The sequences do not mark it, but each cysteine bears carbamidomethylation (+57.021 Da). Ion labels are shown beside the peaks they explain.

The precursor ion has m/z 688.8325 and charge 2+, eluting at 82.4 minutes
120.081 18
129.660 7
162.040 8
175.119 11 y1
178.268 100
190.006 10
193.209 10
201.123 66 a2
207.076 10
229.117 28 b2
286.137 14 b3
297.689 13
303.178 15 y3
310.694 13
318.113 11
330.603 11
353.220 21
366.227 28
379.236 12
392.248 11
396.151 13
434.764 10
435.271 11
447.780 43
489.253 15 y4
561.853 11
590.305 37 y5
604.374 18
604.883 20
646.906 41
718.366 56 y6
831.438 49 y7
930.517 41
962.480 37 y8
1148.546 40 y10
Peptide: DLGEMLQTWGAR (almost certain, 99%)
Mods: none | Chemical formula: C59H93N17O19S | Mass error: -3.6 ppm | Matched intensity: 43% | Bonds covered: 9 of 11 | Protein: Coiled-coil domain-containing protein 22 (Ccdc22, Q9JIG7) | Location: 271-282 | Organism: Mus musculus | Precursor neutral mass: 1375.650 Da | Order not fixed by the main ion series: D1-L2, G10-A11

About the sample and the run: Sample from Mus musculus. Recorded for this sample: material: kidney; time: adult; extract: 80S ribosome (monosome) proteins. The sample was digested using trypsin. Mass spectrometer: Orbitrap Fusion Lumos. Fragmentation method: HCD.